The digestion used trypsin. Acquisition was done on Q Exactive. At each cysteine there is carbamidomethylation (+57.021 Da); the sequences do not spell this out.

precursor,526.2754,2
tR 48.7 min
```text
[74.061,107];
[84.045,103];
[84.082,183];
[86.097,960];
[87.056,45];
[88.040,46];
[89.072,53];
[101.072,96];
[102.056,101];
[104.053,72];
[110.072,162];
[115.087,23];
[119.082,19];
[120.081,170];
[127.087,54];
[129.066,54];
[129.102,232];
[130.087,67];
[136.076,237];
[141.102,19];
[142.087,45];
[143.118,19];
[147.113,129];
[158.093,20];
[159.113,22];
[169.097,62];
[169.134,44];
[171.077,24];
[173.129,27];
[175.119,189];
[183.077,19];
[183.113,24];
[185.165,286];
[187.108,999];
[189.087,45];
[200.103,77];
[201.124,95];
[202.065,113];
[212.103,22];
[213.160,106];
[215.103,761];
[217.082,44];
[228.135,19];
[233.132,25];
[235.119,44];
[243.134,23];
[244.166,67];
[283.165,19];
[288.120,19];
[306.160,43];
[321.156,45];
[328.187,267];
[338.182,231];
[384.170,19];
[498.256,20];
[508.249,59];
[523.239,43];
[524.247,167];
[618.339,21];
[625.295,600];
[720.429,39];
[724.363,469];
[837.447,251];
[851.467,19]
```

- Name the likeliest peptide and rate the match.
  1. DVLVTGEYR (confidence 0.99)

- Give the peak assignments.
  175.119 y(1); 338.182 y(2); 524.247 y(4); 625.295 y(5); 724.363 y(6); 837.447 y(7); 215.103 b(2); 328.187 b(3); 158.093 y(1)-NH3; 321.156 y(2)-NH3; 88.040 a(1); 187.108 a(2); 173.129 internal VT-CO; 183.113 internal VT-H2O; 185.165 internal VL-CO; 201.124 internal VT; 213.160 internal VL; 288.120 internal TGE; 74.061 Imm-T; 84.045 Imm-E-H2O; 86.097 Imm-L/I; 102.056 Imm-E; 136.076 Imm-Y